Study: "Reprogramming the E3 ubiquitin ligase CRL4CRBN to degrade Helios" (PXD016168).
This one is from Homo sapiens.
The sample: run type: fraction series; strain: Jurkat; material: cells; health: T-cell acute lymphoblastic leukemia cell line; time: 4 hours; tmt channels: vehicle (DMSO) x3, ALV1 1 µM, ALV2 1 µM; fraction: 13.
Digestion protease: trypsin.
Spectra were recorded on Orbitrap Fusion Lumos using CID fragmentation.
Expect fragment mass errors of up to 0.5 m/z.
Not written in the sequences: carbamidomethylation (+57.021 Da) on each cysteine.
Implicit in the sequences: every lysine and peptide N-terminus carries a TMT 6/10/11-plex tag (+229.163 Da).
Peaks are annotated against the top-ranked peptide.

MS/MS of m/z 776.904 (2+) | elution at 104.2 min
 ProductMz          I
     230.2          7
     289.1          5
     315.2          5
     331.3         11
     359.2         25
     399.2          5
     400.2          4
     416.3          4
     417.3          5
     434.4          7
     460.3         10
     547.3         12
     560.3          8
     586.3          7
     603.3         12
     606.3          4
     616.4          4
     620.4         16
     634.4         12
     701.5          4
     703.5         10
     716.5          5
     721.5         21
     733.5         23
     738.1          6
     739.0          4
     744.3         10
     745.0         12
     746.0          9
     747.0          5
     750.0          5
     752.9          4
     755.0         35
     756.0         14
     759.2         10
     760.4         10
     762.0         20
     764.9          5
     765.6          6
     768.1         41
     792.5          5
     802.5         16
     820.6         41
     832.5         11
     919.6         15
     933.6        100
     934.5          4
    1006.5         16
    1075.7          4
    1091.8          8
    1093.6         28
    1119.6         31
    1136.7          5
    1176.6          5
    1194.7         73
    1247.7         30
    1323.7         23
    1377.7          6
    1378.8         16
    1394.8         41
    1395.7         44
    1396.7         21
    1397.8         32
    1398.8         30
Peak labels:
y3	434.4
y4	620.4
y5	733.5
y6	832.5
y7	919.6
y8	1006.5
y9	1093.6
y10	1194.7
b1	359.2
b2	460.3
b4	634.4
b5	721.5
b6	820.6
b7	933.6
b8	1119.6
b9	1247.7
b10	1378.8
y3-H2O	416.3
y3-NH3	417.3
y4-NH3	603.3
y5-NH3	716.5
y9-H2O	1075.7
b4-H2O	616.4
b5-H2O	703.5
b6-H2O	802.5
a1	331.3
a4	606.3
a6	792.5
b3 or y9^2+	547.3
p-H2O^2+	768.1
b7 M+1	934.5
Call: ETSSSVLWQMR, 0.99
Mods: only the fixed ones
Chemical formula: C64[13C]4H110N17[15N]O21S
Calculated monoisotopic mass: 1551.7918 Da
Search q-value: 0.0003
From protein: Integrator complex subunit 2 (INTS2, Q9H0H0)
Protein positions: 330-340
Protein's organism: Homo sapiens
Order not shown by the fragments: none